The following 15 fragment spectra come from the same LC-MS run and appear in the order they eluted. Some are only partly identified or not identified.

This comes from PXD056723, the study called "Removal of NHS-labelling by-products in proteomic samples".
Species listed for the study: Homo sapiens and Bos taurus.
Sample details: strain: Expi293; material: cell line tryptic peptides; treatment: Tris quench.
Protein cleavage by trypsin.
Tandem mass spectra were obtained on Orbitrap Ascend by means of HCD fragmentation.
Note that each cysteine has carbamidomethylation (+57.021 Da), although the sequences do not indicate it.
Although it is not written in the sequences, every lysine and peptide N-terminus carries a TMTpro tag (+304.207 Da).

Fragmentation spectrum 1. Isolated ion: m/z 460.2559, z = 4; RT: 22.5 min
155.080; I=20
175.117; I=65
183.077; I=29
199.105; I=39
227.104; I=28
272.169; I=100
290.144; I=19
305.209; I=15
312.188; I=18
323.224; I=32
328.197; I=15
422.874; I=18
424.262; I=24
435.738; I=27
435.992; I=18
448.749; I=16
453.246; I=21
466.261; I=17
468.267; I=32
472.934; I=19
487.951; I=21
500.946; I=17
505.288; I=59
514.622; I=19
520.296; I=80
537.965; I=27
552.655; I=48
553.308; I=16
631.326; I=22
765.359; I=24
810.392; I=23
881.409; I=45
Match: unassigned

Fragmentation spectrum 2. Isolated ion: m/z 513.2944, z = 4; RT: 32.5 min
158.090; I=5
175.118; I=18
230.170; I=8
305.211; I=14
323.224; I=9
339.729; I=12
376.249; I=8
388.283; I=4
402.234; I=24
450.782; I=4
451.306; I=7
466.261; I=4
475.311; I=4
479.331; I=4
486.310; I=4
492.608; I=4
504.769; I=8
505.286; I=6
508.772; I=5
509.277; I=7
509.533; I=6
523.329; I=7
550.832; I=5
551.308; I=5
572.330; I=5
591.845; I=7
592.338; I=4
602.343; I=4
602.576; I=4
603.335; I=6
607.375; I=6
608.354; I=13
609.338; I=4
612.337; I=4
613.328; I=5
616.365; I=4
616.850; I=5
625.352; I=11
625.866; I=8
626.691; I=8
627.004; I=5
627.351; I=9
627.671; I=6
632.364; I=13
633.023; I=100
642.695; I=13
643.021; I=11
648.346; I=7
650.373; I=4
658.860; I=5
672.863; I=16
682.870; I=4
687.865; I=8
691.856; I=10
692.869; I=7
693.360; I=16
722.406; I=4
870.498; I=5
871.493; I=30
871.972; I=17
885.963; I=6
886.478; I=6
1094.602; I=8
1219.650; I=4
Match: none found

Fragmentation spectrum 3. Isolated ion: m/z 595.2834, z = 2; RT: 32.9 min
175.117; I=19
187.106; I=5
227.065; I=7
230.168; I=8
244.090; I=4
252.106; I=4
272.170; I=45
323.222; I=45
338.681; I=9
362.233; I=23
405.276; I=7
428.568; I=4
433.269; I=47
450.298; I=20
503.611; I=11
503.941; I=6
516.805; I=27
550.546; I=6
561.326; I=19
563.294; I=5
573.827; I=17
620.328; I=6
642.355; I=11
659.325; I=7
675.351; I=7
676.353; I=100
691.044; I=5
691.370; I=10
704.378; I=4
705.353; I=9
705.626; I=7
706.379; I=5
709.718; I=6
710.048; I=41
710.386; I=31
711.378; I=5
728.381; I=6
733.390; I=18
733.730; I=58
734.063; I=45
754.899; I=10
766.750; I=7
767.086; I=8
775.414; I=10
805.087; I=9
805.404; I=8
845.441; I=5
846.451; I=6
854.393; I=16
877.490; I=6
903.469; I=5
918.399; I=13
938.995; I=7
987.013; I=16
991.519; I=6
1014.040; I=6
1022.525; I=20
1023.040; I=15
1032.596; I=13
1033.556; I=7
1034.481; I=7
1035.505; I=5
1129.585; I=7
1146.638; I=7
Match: unassigned

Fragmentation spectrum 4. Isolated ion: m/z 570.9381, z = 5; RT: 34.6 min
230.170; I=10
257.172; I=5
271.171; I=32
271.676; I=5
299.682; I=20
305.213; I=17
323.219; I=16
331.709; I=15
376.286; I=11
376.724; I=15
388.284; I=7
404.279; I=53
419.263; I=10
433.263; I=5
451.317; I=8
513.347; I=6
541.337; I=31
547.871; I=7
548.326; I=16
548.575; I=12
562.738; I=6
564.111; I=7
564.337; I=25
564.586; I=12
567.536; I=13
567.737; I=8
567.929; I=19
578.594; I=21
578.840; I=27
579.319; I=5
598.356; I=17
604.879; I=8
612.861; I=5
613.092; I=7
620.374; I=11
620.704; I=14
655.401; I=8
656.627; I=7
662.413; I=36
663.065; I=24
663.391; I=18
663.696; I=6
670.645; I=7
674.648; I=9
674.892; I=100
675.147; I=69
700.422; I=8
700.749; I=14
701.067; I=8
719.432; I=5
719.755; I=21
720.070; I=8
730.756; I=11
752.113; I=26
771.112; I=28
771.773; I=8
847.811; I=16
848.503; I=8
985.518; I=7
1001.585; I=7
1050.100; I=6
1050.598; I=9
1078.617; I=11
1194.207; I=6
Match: none found

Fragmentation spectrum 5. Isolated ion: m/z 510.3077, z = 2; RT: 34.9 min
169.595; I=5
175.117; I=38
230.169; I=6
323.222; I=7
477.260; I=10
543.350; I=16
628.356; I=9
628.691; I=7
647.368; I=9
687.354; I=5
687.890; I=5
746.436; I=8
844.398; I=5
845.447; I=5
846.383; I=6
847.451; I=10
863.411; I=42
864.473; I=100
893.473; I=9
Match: GDVAVVR
Chance of being right: 70%
Also possible: nothing close
Peaks accounted for:
y1	175.117
b2	477.260
b4	647.368
b5	746.436

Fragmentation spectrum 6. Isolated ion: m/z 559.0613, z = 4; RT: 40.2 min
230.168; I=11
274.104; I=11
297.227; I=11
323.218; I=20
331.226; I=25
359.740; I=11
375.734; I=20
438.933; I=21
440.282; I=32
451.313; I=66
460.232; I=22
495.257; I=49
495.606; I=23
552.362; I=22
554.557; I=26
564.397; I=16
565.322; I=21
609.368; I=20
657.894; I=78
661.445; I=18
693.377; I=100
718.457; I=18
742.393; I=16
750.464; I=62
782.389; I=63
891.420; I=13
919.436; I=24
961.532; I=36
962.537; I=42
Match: unknown

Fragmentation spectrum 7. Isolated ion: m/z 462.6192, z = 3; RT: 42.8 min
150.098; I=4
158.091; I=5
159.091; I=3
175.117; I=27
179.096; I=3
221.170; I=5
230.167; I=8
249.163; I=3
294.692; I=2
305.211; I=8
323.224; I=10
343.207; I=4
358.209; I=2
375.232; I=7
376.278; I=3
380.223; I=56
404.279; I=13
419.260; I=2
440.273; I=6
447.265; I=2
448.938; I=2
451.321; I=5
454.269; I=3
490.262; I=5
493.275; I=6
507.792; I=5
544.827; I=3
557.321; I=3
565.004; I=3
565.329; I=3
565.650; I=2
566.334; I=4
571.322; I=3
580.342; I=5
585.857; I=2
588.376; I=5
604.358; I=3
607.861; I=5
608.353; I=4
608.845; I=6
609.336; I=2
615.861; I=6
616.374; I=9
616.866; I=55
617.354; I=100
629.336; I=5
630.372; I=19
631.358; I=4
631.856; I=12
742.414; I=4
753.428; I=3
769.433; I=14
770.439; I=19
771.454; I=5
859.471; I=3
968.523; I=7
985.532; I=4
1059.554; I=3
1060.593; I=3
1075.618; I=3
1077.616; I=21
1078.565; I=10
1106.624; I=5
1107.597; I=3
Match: unidentified

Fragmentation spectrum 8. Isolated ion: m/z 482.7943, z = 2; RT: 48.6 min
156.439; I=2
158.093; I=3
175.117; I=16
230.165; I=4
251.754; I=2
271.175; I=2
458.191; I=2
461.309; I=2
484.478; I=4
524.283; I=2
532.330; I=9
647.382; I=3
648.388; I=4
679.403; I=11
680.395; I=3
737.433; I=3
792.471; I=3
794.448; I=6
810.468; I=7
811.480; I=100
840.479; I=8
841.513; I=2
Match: unidentified

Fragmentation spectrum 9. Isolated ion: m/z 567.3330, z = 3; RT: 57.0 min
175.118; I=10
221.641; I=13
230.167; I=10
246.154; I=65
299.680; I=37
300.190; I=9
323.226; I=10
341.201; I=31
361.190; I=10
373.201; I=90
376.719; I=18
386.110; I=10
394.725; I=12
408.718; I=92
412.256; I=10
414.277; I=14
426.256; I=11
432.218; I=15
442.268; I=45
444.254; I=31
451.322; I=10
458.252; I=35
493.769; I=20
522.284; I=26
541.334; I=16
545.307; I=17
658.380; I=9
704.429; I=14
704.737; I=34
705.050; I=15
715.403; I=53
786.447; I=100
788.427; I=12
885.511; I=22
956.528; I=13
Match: no reliable match

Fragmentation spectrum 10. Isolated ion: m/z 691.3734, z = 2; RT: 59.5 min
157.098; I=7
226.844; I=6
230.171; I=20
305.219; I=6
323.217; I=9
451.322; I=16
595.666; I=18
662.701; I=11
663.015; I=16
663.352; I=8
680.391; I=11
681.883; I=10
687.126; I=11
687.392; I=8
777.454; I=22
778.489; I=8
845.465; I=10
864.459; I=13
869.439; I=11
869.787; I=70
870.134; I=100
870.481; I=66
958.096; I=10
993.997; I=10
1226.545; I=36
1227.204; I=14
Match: unidentified

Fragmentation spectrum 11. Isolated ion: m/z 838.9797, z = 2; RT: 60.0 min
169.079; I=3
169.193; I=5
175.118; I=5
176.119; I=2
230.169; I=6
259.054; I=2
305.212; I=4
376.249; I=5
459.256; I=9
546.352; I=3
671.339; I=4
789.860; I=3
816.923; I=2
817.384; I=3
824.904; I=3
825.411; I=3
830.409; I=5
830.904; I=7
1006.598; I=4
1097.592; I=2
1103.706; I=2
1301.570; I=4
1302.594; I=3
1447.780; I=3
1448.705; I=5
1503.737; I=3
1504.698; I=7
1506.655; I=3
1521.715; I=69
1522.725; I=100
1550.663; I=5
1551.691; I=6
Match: unknown

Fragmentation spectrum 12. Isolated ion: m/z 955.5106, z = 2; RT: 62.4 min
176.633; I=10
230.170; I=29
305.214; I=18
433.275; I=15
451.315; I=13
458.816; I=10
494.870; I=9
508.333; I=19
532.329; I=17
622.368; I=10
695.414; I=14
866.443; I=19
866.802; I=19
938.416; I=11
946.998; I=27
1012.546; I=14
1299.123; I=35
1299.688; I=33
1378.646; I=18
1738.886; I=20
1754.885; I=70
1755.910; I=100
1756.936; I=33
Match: GAVYSMVEFNGK
Chance of being right: 90%
Also possible: nothing close
Explained intensity: 21%
Peaks accounted for:
whole tag	305.214
b2	433.275
y1	451.315
y2	508.333
b4	695.414
parent-NH3++	946.998
b7	1012.546

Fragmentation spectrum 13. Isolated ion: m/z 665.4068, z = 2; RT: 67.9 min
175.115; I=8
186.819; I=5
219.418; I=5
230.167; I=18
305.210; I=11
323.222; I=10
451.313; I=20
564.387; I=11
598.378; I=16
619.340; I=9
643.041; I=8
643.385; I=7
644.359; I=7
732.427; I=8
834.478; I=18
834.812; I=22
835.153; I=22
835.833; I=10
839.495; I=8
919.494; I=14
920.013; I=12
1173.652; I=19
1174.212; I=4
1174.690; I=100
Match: unassigned

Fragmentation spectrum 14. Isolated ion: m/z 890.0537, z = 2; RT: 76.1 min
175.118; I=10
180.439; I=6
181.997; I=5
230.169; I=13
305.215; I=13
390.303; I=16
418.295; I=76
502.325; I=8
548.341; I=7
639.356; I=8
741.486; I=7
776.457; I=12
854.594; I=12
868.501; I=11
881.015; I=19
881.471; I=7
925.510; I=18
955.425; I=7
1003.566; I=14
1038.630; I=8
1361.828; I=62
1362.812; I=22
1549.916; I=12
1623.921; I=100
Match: IPLLIGGATTSK
Chance of being right: 65%
Also possible: nothing close
Peaks accounted for:
whole tag	305.215
a1	390.303
b1	418.295
b5	854.594
y6	868.501
y7	925.510
y11	1361.828

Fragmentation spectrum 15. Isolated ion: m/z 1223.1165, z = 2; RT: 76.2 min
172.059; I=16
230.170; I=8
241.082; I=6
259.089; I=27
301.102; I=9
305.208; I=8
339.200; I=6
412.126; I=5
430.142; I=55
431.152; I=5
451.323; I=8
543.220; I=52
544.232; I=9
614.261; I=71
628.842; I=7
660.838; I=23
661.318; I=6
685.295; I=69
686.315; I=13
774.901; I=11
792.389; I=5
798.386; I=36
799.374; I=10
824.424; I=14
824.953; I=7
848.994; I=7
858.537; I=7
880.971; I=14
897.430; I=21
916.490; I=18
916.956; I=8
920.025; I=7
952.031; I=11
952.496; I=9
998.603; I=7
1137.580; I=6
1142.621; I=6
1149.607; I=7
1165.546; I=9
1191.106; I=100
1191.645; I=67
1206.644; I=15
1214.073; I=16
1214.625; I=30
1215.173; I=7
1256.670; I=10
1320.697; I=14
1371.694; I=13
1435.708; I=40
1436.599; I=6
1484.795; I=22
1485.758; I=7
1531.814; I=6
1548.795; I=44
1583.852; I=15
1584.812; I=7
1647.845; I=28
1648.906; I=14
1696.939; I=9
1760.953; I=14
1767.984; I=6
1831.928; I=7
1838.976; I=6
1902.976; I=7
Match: unidentified